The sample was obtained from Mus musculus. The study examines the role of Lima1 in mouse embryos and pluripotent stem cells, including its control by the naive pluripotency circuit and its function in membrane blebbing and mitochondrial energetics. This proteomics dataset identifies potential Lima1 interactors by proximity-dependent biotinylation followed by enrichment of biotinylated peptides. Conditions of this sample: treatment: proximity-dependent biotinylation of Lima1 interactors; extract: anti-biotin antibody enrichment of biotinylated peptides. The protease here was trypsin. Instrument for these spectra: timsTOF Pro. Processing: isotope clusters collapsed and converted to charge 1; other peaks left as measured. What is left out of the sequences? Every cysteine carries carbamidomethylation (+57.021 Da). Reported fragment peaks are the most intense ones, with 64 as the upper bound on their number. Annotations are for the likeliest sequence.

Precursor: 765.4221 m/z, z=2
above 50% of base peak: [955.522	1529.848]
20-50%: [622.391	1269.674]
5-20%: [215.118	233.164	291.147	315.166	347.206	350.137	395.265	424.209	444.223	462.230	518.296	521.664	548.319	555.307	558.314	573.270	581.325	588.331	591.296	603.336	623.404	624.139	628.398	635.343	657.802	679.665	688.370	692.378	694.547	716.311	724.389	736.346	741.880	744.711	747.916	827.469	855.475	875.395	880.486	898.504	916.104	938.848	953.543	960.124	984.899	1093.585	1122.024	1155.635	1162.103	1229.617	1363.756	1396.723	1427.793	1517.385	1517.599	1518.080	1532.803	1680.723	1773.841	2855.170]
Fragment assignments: 581.325 (y_5), 827.469 (y_7 +VF), 898.504 (y_8 +A), 955.522 (y_9 +G), 1155.635 (y_11 +SL), 1269.674 (y_12 +N), 635.343 (y_12^2+), 462.230 (b_4), 880.486 (y_8-H2O), 444.223 (b_4-H2O), 233.164 (a_2), 347.206 (a_3), 315.166 (int(LNS))
First choice: FLNSLGAVFSFISK
Match confidence: confident, 99%
Other candidates: -
Mods: none; Chemical formula: C74H112N16O19; Calculated monoisotopic mass: 1528.8290 Da; Share of listed intensity explained: 33%; Bond coverage: 7 of 13; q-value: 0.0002; Species: Mus musculus; Neutral mass: 1528.830 Da